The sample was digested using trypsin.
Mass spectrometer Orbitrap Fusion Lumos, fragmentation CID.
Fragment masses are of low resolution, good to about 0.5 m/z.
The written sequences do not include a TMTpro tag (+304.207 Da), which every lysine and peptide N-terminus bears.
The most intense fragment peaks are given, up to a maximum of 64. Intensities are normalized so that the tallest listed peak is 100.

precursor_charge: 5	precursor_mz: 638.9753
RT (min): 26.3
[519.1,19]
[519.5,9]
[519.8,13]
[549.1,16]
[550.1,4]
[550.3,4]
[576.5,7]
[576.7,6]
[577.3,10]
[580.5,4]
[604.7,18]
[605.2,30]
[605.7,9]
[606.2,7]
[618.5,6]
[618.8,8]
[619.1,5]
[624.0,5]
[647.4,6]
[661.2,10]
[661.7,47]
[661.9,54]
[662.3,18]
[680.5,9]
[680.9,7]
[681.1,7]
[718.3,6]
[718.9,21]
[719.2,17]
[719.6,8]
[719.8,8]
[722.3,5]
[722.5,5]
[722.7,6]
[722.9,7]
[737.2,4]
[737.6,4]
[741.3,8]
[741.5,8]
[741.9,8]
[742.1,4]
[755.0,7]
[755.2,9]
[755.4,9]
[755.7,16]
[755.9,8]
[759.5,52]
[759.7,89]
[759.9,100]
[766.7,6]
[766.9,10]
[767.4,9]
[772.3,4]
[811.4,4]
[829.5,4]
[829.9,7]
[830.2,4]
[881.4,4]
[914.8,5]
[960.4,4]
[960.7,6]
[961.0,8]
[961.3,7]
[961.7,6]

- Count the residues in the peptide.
  Residues: 16.

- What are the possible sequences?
  EDGNKPGKEDGNKPGK
Est. probability: 95%

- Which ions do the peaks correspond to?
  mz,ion
661.9,b_10+++
605.2,y_3
604.7,y_6++
549.1,b_2
519.5,y_4++
550.1,b_2 isotope

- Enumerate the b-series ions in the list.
  b2 and b10.

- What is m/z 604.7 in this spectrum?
  m/z 604.7, ion y_6++, the last 6 residues (GNKPGK), charge 2+.